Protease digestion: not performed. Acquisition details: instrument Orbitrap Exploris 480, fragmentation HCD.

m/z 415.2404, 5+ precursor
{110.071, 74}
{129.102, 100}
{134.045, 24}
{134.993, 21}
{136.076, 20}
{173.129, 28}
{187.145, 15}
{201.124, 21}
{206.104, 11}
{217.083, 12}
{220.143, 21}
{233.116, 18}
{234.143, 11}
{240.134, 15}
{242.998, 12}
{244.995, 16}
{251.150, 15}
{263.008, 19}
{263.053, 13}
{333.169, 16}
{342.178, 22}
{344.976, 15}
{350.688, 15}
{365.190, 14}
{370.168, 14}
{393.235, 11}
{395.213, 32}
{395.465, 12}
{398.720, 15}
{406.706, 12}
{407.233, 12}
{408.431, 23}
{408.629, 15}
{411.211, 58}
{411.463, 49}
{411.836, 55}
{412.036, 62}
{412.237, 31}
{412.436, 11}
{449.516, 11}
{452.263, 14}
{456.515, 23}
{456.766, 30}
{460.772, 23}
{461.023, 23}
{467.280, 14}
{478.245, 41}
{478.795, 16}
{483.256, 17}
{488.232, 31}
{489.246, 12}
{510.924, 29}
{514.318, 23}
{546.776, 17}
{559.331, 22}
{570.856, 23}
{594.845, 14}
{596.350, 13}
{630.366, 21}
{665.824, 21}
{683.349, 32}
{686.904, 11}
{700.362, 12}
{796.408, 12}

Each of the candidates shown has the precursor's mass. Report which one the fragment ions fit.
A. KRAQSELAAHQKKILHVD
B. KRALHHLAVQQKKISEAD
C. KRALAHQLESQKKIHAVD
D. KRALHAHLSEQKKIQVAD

The answer is KRAQSELAAHQKKILHVD, option A.

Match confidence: very strong, 99%
Peak annotations: Imm-H (110.071); y1 (134.045); y2 (233.116); b4-NH3^2+ (234.143); b6-NH3^2+ (342.178); b6^2+ (350.688); y3 (370.168); b7-NH3^2+ (398.720); b7^2+ (407.233); prec-NH3^5+ (411.836); prec-NH3^5+ iso1 (412.036); prec-NH3^5+ iso2 (412.237); prec-NH3^5+ iso3 (412.436); b4-NH3 (467.280); y4 (483.256); y9^2+ (559.331); y10^2+ (594.845); y5 (596.350); y11^2+ (630.366); b6-NH3 (683.349); y12^2+ (686.904); b6 (700.362)